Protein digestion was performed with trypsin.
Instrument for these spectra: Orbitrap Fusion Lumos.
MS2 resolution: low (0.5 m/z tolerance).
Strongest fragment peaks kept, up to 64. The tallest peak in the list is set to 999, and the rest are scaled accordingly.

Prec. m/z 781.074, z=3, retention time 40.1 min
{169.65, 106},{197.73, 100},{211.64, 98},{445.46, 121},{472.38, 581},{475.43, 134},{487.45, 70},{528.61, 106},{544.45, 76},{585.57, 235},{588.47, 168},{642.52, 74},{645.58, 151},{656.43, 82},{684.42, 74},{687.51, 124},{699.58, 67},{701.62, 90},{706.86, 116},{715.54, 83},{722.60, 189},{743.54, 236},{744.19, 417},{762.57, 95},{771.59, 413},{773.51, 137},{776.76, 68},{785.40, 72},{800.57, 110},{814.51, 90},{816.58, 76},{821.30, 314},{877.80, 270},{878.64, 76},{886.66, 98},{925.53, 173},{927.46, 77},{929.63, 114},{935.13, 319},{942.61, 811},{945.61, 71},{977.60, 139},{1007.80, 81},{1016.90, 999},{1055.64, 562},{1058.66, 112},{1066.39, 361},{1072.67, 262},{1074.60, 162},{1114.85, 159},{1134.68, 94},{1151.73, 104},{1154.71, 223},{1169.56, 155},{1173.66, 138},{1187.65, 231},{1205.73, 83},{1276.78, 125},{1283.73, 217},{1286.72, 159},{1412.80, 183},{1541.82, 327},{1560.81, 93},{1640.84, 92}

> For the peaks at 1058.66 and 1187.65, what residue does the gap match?
With a residue mass of 129.04, glutamate (E) matches the gap of 128.99.

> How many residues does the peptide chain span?
It has 20 residues.

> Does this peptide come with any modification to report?
No, none.

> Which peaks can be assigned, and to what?
y(17)++ 1016.90, y(8) 942.61, y(4) 472.38, y(9) 1055.64, y(13)++ 771.59, y(18)++ 1066.39, y(13) 1541.82, y(16)++ 935.13, y(14)++ 821.30, y(15)++ 877.80, y(19)+++ 743.54, b(10) 1187.65, y(10) 1154.71, y(11) 1283.73, y(6) 722.60, y(12) 1412.80, y(8)-NH3 925.53, b(5) 588.47, b(11) 1286.72, y(19)++ 1114.85, y(12)++ 706.86, b(8) 929.63, b(9) 1058.66, b(7) 800.57, y(9)++ 528.61, y(13)-H2O++ or y(7)-NH3 762.57, y(14) 1640.84, y(17)-H2O++ 1007.80, y(11)++ 642.52, b(6)-NH3 684.42

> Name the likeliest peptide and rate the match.
IPVYDLVEEEVIYGHLPAER (near certain)